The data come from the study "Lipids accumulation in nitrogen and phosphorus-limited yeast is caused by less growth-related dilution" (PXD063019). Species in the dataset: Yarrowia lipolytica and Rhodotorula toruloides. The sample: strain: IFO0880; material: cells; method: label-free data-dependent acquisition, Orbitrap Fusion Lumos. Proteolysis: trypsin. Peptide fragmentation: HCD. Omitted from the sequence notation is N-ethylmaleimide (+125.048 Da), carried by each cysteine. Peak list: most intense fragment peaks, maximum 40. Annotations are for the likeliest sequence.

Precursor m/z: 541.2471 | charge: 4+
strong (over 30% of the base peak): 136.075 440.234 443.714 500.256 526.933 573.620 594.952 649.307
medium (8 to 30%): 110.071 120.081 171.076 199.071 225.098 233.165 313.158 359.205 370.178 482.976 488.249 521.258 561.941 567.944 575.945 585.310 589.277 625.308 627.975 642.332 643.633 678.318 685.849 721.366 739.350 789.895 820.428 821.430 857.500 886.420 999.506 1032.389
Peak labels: 110.071: imm H, 120.081: imm F, 136.075: imm Y, 199.071: b2-H2O, 313.158: y5++, 359.205: y3, 370.178: y6++, 443.714: y7++, 488.249: y4, 500.256: y8++, 526.933: y14+++, 575.945: y15+++, 585.310: y10++, 594.952: y16+++, 625.308: y5, 642.332: y11++, 649.307: y17+++, 678.318: y18+++, 685.849: y12++, 721.366: y13++, 739.350: y6, 789.895: y14++, 886.420: y7, 999.506: y8, 1032.389: b10-H2O
Leading candidate: ESYGM[Oxidation]HASNGILFNHESPR (99%)
Modifications: oxidation on M5 | Precursor error: -2.5 ppm | Backbone bonds with an ion: 15 of 18 | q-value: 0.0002 | Observed mass: 2160.959 Da